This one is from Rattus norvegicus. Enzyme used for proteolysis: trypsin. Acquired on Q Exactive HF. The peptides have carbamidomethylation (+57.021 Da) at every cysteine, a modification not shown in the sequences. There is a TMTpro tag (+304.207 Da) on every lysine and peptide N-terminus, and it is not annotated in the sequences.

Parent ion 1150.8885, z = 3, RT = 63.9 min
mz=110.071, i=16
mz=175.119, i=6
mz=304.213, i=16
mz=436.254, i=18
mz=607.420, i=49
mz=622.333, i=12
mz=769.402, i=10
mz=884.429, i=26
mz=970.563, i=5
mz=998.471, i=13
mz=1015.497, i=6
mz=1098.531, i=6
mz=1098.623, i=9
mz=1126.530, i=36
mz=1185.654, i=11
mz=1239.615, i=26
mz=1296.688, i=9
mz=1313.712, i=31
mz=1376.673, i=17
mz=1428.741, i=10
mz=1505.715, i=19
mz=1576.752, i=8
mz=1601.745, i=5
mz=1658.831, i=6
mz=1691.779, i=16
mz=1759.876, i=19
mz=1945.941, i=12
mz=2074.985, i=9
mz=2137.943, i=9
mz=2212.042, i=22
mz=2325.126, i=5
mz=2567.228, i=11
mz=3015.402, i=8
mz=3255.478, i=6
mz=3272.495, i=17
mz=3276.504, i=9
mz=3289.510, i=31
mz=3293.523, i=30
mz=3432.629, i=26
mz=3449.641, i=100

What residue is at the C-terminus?
It is arginine (R).

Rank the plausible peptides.
MWFDNQIHEADTTEDQSGATFDKR (prob. 99%)

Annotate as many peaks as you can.
110.071 [imm. H], 175.119 [y1], 304.213 [y2++], 436.254 [b1], 607.420 [y2], 622.333 [b2], 769.402 [b3], 884.429 [b4], 970.563 [y5], 998.471 [b5], 1098.531 [a6], 1098.623 [y7], 1126.530 [b6], 1185.654 [y8], 1239.615 [b7], 1296.688 [y9-NH3], 1313.712 [y9], 1376.673 [b8], 1428.741 [y10], 1505.715 [b9], 1576.752 [b10], 1658.831 [y12], 1691.779 [b11], 1759.876 [y13], 1945.941 [y15], 2074.985 [y16], 2137.943 [b15], 2212.042 [y17], 2325.126 [y18], 2567.228 [y20], 3015.402 [y23]

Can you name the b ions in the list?
b1, b2, b3, b4, b5, b6, b7, b8, b9, b10, b11 and b15.

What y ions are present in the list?
y1, y2, y5, y7, y8, y9, y10, y12, y13, y15, y16, y17, y18, y20 and y23.